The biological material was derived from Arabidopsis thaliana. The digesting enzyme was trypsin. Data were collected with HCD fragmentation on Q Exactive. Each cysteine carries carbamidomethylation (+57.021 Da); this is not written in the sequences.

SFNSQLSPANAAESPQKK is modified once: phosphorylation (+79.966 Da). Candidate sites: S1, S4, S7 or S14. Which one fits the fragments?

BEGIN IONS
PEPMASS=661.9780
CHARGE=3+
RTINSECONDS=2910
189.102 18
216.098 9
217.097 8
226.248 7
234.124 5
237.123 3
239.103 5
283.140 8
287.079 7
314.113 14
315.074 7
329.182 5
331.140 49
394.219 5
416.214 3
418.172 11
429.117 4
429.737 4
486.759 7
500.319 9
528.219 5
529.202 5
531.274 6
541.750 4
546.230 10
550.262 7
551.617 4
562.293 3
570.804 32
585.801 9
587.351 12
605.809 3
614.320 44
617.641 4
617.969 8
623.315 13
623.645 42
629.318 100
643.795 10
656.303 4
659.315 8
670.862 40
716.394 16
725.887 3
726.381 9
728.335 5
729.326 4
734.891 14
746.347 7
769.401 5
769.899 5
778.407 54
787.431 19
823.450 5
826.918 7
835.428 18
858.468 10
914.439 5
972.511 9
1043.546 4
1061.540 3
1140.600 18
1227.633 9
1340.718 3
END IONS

S[Phospho]FNSQLSPANAAESPQKK, with S1 as the site. Supporting ion data: b2 at 315.074, y15^2+ at 778.407 and y16^2+ at 835.428. Fit: S1, not S4. The ion evidence from y12^2+ at 614.320, y13^2+ at 670.862 and y15^2+ at 778.407 matches a modified S1 and not a modification on S7. Agreement with y12^2+ at 614.320, y13^2+ at 670.862 and y15^2+ at 778.407 is found for S1 but not for S14.

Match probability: 0.99
Interpreted peaks: {"int SQ": 216.098, "b2-H3PO4": 217.097, "int PAN": 283.140, "a2": 287.079, "b2": 315.074, "int SQL": 329.182, "b3-H3PO4": 331.140, "y7^2+": 394.219, "int SQLS": 416.214, "b4-H3PO4": 418.172, "b3": 429.117, "y8^2+": 429.737, "y9^2+": 486.759, "y4": 500.319, "b5-H3PO4": 546.230, "y11-NH3^2+": 562.293, "y11^2+": 570.804, "y5": 587.351, "y12-NH3^2+": 605.809, "y12^2+": 614.320, "parent-H3PO4^3+": 629.318, "parent-NH3^3+": 656.303, "b6-H3PO4": 659.315, "y13^2+": 670.862, "y6": 716.394, "y14-H2O^2+": 725.887, "y14-NH3^2+": 726.381, "y14^2+": 734.891, "b7-H3PO4": 746.347, "y15-H2O^2+": 769.401, "y15-NH3^2+": 769.899, "y15^2+": 778.407, "y7": 787.431, "y16-NH3^2+": 826.918, "y16^2+": 835.428, "y8": 858.468, "b9-H3PO4": 914.439, "y9": 972.511, "y10": 1043.546, "y11": 1140.600, "y12": 1227.633, "y13": 1340.718}